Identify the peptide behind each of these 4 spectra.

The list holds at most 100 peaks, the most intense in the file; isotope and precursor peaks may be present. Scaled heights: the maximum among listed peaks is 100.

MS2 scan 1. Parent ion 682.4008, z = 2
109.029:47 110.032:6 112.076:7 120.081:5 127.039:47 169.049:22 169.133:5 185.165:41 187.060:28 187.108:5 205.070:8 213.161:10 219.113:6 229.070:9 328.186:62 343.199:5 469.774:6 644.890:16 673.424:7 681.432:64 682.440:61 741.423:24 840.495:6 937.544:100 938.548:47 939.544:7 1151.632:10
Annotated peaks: 741.423 [y7], 840.495 [y8 +V], 937.544 [y9 +P], 1151.632 [y11 +DV], 213.161 [b2 +IV], 328.186 [b3 +D], 185.165 [a2], 938.548 [y9 iso1], 939.544 [y9 iso2]
Rank 1: IVDVPVGPELLGR
P(correct): 0.90
Close rivals: none
Elemental formula: C62H106N16O18 | Explained intensity: 46% | Protein: ATP synthase subunit alpha (AFUA_8G05320, Q4WC88)

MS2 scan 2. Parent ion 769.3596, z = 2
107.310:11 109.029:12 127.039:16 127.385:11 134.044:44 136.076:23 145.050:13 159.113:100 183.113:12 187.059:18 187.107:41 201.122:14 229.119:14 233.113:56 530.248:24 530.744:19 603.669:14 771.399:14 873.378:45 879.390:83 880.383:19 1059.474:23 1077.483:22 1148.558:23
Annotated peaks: 134.044 [y1 +D], 233.113 [y2 +V], 187.107 [b2 +SV], 879.390 [b8], 1077.483 [b10 +PT], 1059.474 [b10-H2O], 530.248 [b10-H2O++], 159.113 [a2], 183.113 [internal TV-H2O], 201.122 [internal TV], 229.119 [internal VE], 136.076 [Y immonium]
Rank 1: SVYDSRGNPTVEVD
P(correct): 0.85
Close rivals: none
Elemental formula: C64H100N18O26 | Explained intensity: 68%

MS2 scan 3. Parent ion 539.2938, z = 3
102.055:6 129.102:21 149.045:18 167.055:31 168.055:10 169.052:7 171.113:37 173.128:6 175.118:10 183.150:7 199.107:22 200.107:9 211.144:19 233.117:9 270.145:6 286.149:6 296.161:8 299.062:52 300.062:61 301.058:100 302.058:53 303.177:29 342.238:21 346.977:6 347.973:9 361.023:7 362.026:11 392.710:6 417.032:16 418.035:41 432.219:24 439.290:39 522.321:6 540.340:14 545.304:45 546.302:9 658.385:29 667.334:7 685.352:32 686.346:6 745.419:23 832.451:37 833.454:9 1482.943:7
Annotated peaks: 175.118 [y1 +R], 303.177 [y2 +Q], 432.219 [y3 +E], 545.304 [y4 +L], 658.385 [y5 +I], 745.419 [y6 +S], 832.451 [y7 +S], 685.352 [b7], 392.710 [b8++ +V], 286.149 [y2-NH3], 270.145 [b6-NH3++], 667.334 [b7-H2O], 102.055 [E immonium], 546.302 [y4 iso1], 833.454 [y7 iso1]
Rank 1: AKASPTEVSSILEQR
P(correct): 0.99
Close rivals: none
Elemental formula: C68H118N20O25 | Explained intensity: 30% | Protein: ATP synthase subunit alpha (AFUA_8G05320, Q4WC88)

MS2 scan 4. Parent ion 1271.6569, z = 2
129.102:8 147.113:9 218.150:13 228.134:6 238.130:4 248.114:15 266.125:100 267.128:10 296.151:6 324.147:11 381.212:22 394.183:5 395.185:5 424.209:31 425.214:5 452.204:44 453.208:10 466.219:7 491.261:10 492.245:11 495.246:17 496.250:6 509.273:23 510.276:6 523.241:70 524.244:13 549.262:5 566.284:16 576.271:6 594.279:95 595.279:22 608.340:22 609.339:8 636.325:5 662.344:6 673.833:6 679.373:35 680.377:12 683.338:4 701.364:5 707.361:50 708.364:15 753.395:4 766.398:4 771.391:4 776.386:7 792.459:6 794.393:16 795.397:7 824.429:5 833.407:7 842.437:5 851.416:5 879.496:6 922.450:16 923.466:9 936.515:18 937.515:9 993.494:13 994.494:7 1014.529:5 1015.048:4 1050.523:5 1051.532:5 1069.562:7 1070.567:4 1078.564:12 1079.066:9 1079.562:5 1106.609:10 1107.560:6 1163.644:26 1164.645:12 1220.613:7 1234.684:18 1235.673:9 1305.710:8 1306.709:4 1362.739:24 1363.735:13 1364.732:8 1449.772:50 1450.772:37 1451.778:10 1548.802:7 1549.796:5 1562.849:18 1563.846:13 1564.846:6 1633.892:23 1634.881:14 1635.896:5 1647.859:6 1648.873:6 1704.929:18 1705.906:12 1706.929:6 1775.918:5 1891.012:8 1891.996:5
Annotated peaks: 147.113 [y1 +K], 218.150 [y2 +A], 381.212 [y3 +Y], 509.273 [y4 +Q], 608.340 [y5 +V], 679.373 [y6 +A], 792.459 [y7 +L], 879.496 [y8 +S], 936.515 [y9 +G], 1106.609 [y11 +GL], 1163.644 [y12 +G], 1234.684 [y13 +A], 1305.710 [y14 +A], 1362.739 [y15 +G], 1449.772 [y16 +S], 1562.849 [y17 +I], 1633.892 [y18 +A], 228.134 [b2 +NL], 129.102 [y1-H2O], 491.261 [y4-H2O], 492.245 [y4-NH3], 662.344 [y6-NH3], 923.466 [b20-H2O++], 266.125 [internal AGH], 452.204 [internal AGHW], 267.128 [internal AGH iso1], 453.208 [internal AGHW iso1], 510.276 [y4 iso1], 609.339 [y5 iso1], 680.377 [y6 iso1], 937.515 [y9 iso1], 1164.645 [y12 iso1], 1306.709 [y14 iso1], 1363.735 [y15 iso1], 1364.732 [y15 iso2], 1450.772 [y16 iso1], 1451.778 [y16 iso2], 1563.846 [y17 iso1], 1564.846 [y17 iso2]
Rank 1: NLMAGHWVAISGAAGGLGSLAVQYAK
P(correct): 0.90
Close rivals: none
Elemental formula: C114H180N32O32S | Explained intensity: 50% | Protein: Alcohol dehydrogenase 1 (ADH1, P00330)

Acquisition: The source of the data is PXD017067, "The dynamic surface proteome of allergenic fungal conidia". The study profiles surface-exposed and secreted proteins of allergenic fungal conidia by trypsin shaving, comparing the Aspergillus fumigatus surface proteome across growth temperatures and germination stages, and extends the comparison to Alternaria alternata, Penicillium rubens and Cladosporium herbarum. Proteins were proteolysed with trypsin. Instrument used: Q Exactive.